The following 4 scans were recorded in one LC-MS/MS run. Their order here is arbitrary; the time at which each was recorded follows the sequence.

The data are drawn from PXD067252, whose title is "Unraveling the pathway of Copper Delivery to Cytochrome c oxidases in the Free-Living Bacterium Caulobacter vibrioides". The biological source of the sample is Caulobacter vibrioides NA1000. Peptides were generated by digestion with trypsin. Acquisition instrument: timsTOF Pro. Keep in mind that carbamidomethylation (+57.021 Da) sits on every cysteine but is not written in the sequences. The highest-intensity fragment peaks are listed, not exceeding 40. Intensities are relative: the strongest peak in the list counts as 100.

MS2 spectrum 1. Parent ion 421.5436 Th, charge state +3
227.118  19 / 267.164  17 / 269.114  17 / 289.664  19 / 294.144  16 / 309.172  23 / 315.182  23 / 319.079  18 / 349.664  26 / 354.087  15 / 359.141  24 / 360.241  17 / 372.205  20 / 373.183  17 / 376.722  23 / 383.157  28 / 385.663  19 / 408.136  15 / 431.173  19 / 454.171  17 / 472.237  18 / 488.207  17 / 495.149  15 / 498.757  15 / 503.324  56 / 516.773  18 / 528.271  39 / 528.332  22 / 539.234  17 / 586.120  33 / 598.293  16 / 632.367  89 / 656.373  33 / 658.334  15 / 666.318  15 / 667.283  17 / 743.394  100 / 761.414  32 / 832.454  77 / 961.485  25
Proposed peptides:
1) TEAEAEELRKS - almost certain, 99%
Annotation:
- 503.324: y(4)
- 632.367: y(5)
- 761.414: y(6)
- 832.454: y(7)
- 961.485: y(8)
- 516.773: y(9)++
- 431.173: b(4)
- 743.394: y(6)-H2O
- 372.205: y(6)-H2O++
- 472.237: y(8)-H2O++
- 528.271: internal-EELR
Eluted at 15.2 min

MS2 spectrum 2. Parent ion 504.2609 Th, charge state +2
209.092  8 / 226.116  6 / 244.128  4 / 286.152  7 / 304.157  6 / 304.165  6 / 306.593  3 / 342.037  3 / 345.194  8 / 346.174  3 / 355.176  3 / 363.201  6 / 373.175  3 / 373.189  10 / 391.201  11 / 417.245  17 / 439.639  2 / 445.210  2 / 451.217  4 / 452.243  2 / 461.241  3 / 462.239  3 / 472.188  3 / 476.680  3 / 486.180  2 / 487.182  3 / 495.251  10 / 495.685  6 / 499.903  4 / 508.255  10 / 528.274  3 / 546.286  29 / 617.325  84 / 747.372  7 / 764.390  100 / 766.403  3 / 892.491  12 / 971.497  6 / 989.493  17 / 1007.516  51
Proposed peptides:
1) DKFAELER - almost certain, 99%
Annotation:
- 304.165: y(2)
- 417.245: y(3)
- 546.286: y(4)
- 617.325: y(5)
- 764.390: y(6)
- 892.491: y(7)
- 244.128: b(2)
- 391.201: b(3)
- 462.239: b(4)
- 286.152: y(2)-H2O
- 528.274: y(4)-H2O
- 747.372: y(6)-NH3
- 226.116: b(2)-H2O
- 373.189: b(3)-H2O
- 445.210: b(4)-NH3
- 363.201: a(3)
- 495.251: precursor-H2O++
- 1007.516: precursor
- 461.241: internal-FAEL
Eluted at 22.6 min

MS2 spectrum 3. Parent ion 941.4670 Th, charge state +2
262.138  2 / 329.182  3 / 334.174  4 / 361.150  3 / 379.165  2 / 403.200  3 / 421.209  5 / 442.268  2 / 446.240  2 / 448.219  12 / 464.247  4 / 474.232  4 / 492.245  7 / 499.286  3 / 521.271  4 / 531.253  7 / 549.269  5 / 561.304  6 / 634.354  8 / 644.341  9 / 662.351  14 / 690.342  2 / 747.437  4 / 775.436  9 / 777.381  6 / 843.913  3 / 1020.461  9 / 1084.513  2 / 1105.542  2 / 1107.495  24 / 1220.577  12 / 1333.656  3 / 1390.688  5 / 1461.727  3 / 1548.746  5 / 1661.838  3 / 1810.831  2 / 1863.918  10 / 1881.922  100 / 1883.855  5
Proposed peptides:
1) YGLSAGLISNESELWDK - almost certain, 99%
Annotation:
- 262.138: y(2)
- 448.219: y(3)
- 561.304: y(4)
- 690.342: y(5)
- 777.381: y(6)
- 1020.461: y(8)
- 1107.495: y(9)
- 1220.577: y(10)
- 1333.656: y(11)
- 1390.688: y(12)
- 1461.727: y(13)
- 1548.746: y(14)
- 1661.838: y(15)
- 334.174: b(3)
- 421.209: b(4)
- 492.245: b(5)
- 549.269: b(6)
- 662.351: b(7)
- 775.436: b(8)
- 1105.542: b(11)
- 403.200: b(4)-H2O
- 474.232: b(5)-H2O
- 531.253: b(6)-H2O
- 644.341: b(7)-H2O
- 464.247: a(5)
- 521.271: a(6)
- 634.354: a(7)
- 747.437: a(8)
- 1881.922: precursor
- 329.182: internal-GLSA
Eluted at 41.4 min

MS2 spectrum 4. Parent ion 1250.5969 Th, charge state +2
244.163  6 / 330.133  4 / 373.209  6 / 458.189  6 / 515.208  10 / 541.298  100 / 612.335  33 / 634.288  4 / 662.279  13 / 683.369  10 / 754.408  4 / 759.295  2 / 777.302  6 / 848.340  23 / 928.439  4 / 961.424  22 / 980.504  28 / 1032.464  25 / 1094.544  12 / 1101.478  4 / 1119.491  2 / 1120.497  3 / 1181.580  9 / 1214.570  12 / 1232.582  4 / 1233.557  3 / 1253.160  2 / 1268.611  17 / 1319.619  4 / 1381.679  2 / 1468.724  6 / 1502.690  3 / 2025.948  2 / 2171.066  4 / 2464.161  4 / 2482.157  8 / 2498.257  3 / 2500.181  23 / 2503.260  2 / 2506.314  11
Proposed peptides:
1) [Acetyl]-TDAQGFDALASLSSNPEAAAPAEPK - almost certain, 99%
Annotation:
- 244.163: y(2)
- 373.209: y(3)
- 541.298: y(5)
- 612.335: y(6)
- 683.369: y(7)
- 754.408: y(8)
- 980.504: y(10)
- 1094.544: y(11)
- 1181.580: y(12)
- 1268.611: y(13)
- 1381.679: y(14)
- 1468.724: y(15)
- 2171.066: y(22)
- 330.133: b(3)
- 458.189: b(4)
- 515.208: b(5)
- 662.279: b(6)
- 777.302: b(7)
- 848.340: b(8)
- 961.424: b(9)
- 1032.464: b(10)
- 1119.491: b(11)
- 1232.582: b(12)
- 1319.619: b(13)
- 759.295: b(7)-H2O
- 1101.478: b(11)-H2O
- 1214.570: b(12)-H2O
- 1502.690: b(15)-H2O
- 2500.181: precursor
- 1120.497: b(11) isotope
Eluted at 43.5 min